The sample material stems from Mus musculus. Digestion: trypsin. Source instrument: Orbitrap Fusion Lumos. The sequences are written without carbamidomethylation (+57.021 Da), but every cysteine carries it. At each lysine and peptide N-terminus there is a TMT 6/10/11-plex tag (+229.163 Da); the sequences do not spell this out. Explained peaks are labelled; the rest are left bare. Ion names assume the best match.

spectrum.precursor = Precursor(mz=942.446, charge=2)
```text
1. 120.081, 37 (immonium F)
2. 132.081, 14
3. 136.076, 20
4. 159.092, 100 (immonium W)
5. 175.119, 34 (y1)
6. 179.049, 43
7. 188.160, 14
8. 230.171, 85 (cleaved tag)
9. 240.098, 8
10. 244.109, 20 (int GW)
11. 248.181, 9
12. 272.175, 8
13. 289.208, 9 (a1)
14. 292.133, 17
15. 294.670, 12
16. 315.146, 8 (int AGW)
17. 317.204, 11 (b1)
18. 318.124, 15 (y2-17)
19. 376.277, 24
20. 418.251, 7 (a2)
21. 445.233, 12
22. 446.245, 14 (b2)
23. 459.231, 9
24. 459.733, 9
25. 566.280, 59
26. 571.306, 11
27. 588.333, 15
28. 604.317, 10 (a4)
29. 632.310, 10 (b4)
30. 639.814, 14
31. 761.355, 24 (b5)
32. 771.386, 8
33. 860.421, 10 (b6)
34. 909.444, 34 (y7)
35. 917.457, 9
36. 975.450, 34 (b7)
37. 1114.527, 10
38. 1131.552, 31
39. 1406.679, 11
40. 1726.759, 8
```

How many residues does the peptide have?
The peptide has 14 residues.

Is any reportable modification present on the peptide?
Nope.

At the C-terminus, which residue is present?
Arginine, R.

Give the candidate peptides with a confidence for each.
SEGEEVDFAGWLCR (confidence 99%)

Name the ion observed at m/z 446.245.
mz=446.245; ion=b2; description=the first 2 residues (SE), charge 1+

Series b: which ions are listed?
b1, b2, b4, b5, b6 and b7.

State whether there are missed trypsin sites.
None were missed.